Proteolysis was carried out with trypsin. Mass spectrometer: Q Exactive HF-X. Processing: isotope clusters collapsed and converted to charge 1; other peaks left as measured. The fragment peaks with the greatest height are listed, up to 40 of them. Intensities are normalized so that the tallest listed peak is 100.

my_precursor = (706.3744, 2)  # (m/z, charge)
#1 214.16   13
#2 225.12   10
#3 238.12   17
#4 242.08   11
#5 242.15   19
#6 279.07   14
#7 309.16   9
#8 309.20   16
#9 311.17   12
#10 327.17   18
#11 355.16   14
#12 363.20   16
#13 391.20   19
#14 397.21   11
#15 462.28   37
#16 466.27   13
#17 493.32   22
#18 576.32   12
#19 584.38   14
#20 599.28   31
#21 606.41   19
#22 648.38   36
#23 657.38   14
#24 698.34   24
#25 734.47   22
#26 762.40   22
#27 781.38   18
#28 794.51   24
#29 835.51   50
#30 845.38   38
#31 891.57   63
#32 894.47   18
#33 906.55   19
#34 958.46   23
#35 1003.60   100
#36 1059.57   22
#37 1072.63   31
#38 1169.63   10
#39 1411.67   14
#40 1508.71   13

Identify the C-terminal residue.
R, that is, arginine.

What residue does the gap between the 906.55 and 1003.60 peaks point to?
The residue mass of proline (P) is 97.05, which matches the gap of 97.05.

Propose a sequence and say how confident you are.
QLS(+79.97)PATQLAIQR(+6.02) [0.99]

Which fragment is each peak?
| m/z | ion |
|---|---|
| 1003.60 | y9 |
| 835.51 | y7 |
| 1072.63 | y10-H3PO4 |
| 734.47 | y6 |
| 493.32 | y4 |
| 242.15 | b2 |
| 906.55 | y8 |
| 606.41 | y5 |
| 309.20 | y2 |
| 214.16 | a2 |
| 311.17 | b3-H3PO4 |
| 225.12 | b2-NH3 |